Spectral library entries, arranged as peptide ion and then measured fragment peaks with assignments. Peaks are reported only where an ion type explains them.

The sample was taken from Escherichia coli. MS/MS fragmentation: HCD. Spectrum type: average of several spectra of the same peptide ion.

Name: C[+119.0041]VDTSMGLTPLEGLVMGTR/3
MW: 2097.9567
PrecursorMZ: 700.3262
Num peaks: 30
158.093 7 y1-NH3
171.113 11 internal-GL
175.120 28 y1
183.150 71 internal-PL-CO
197.129 12 internal-LT-H2O
199.108 8 internal-TP
211.144 50 internal-PL
215.139 18 internal-LT
243.133 12 internal-LE
272.161 8 internal-GLT
333.190 32 y3
340.188 26 internal-PLE
397.206 16 internal-PLEG
464.229 53 y4
528.276 8 y10-NH3²⁺
536.795 36 y10²⁺
563.299 53 y5
587.326 15 y11²⁺
625.194 7 b5
676.378 16 y6
733.403 100 y7
813.254 20 b7
844.438 10 y8-H2O
862.447 95 y8
908.333 7 b8-H2O
926.338 16 b8
975.531 36 y9
1009.379 18 b9-H2O
1027.384 20 b9
1072.584 93 y10
Match probability: 99%

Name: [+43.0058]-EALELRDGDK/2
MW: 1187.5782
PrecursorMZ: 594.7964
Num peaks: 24
84.045 15 imm E-H2O
84.082 37 imm K-NH3
86.097 79 imm L/I
102.055 43 imm E
129.103 40 y1-H2O
130.087 26 y1-NH3
145.061 30 a1
147.113 47 y1
173.056 100 b1
244.093 89 b2
314.172 35 internal-ALE
319.161 33 y3
357.177 13 b3
473.255 28 y8²⁺
508.774 36 y9²⁺
586.284 35 prec-NH3²⁺
590.289 17 y5
703.373 38 y6
814.408 13 y7-H2O
832.417 60 y7
870.433 19 b7
945.502 23 y8
1016.538 26 y9
1042.475 11 b9
Match probability: 99%

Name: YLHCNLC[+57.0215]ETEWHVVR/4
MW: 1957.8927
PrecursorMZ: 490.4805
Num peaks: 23
136.077 100 imm Y
159.093 64 imm W
175.120 56 y1
237.137 9 internal-HV
249.162 31 a2
251.152 14 internal-LH
255.663 47 y4²⁺
274.190 40 y2
324.150 8 internal-WH
340.190 22 y5-NH3²⁺
348.703 39 y5²⁺
373.259 78 y3
404.220 21 y6-H2O²⁺
413.225 8 y6²⁺
414.218 23 b3
463.749 26 y7²⁺
510.321 92 y4
519.266 30 y8-H2O²⁺
528.274 10 y8²⁺
631.269 23 b5
696.399 53 y5
744.355 19 b6
825.443 19 y6
Match probability: 99%